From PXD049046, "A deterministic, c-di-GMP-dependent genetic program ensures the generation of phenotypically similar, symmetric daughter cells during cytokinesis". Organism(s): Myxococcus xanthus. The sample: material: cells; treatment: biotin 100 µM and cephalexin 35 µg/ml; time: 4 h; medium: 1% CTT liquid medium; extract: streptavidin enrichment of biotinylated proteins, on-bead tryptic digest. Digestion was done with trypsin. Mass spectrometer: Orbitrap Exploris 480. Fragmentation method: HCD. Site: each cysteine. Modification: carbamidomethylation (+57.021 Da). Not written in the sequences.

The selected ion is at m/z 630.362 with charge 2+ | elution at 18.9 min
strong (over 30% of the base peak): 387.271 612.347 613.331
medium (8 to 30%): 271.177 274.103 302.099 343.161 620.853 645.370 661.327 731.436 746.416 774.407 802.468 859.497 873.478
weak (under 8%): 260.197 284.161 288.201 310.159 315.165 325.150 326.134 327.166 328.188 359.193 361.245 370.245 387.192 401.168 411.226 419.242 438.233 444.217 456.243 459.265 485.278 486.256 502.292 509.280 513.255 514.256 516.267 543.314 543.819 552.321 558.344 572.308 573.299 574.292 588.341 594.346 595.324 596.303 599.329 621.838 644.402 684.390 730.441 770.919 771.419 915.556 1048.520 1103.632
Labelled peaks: [(327.166, "b4-H2O"), (361.245, "y3"), (543.314, "y11-H2O²⁺"), (552.321, "y11²⁺"), (644.402, "y6"), (731.436, "y7"), (802.468, "y8"), (915.556, "y9"), (1103.632, "y11")]
Best candidate: GVSTLASPSVITK
Probability: 90%
Mods: none; Molecular formula: C55H98N14O19; Explained intensity: 9%; Bonds covered: 6 of 12; Residues whose order the peaks leave open: G1-V2, S3-T4, P8-V10, I11-K13